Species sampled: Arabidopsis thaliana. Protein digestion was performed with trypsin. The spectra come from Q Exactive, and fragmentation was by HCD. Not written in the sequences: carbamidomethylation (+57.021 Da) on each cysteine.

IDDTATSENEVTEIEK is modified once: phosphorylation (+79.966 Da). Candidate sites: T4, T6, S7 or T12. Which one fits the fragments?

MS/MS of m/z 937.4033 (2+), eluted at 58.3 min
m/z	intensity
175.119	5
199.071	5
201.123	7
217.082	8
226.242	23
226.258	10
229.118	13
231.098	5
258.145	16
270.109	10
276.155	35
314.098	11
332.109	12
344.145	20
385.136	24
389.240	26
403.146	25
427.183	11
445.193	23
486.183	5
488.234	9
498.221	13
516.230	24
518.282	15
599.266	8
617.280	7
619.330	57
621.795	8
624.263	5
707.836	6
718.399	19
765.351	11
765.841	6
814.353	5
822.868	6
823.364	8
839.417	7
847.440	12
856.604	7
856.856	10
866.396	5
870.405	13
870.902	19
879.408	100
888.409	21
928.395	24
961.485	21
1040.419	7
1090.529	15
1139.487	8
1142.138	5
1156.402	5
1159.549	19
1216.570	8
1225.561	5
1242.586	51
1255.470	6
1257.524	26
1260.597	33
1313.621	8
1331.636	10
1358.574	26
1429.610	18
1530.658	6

The peptide is IDDTATS[Phospho]ENEVTEIEK; the site is S7. Supporting ion data: b6 at 617.280 and y10 at 1257.524. Fit: S7, not T6. The observation of b5 at 516.230, y10 at 1257.524 and y11 at 1358.574 is consistent with S7 and inconsistent with T4. Take y5 at 619.330, y6 at 718.399 and y8 at 961.485: this evidence fits S7 and not T12.

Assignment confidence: 99%
Ions assigned: 199.071 [int(DT-H2O)], 201.123 [a2], 217.082 [int(DT)], 229.118 [b2], 231.098 [int(TE)], 258.145 [y2-H2O], 276.155 [y2], 314.098 [int(DDT-H2O)], 332.109 [int(DDT)], 344.145 [b3], 389.240 [y3], 403.146 [int(DDTA)], 427.183 [b4-H2O], 445.193 [b4], 488.234 [a5], 498.221 [b5-H2O], 516.230 [b5], 518.282 [y4], 599.266 [b6-H2O], 617.280 [b6], 619.330 [y5], 718.399 [y6], 847.440 [y7], 888.409 [precursor-H3PO4^2], 928.395 [precursor-H2O^2], 961.485 [y8], 1090.529 [y9], 1156.402 [b10], 1159.549 [y10-H3PO4], 1255.470 [b11], 1257.524 [y10], 1260.597 [y11-H3PO4], 1331.636 [y12-H3PO4], 1358.574 [y11], 1429.610 [y12], 1530.658 [y13]